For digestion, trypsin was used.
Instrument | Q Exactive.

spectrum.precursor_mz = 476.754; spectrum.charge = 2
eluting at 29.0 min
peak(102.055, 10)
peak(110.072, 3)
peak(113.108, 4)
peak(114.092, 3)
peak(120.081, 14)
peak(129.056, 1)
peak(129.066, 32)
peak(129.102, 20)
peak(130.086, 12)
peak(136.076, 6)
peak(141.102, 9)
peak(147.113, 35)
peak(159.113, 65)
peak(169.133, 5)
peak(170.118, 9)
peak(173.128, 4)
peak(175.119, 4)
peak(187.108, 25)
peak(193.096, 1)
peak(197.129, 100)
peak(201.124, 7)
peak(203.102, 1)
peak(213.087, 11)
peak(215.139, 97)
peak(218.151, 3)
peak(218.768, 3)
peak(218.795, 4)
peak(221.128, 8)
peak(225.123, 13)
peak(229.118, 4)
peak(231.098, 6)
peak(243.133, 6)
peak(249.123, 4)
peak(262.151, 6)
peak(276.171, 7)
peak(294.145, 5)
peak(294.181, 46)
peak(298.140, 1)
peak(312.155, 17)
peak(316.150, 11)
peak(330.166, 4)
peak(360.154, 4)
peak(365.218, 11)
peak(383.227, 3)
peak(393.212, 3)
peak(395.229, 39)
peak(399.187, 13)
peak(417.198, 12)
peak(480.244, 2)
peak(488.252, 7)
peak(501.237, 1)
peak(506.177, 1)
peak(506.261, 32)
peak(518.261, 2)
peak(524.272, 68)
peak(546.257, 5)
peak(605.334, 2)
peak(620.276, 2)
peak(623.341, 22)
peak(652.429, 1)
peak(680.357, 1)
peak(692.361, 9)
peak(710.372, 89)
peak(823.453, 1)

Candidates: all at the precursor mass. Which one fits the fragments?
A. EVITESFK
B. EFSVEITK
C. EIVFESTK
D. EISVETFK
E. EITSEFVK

Answer: D
For the b and y ions, the match counts are 4 for A, 2 for B, 4 for C, 9 for D and 4 for E.

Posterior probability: 0.99
Peaks accounted for:
y1	147.113
y2	294.181
y3	395.229
y4	524.272
y5	623.341
y6	710.372
y7	823.453
b2	243.133
b3	330.166
y1-H2O	129.102
y1-NH3	130.086
y2-H2O	276.171
y4-H2O	506.261
y5-H2O	605.334
y6-H2O	692.361
b2-H2O	225.123
b3-H2O	312.155
a1	102.055
a2	215.139
int SV-CO	159.113
int IS-CO	173.128
int SV	187.108
int IS	201.124
int ET-CO	203.102
int ET-H2O	213.087
int TF-CO	221.128
int VE	229.118
int ET	231.098
int TF	249.123
int SVE-H2O	298.140
int SVE	316.150
int SVET	417.198
F immonium	120.081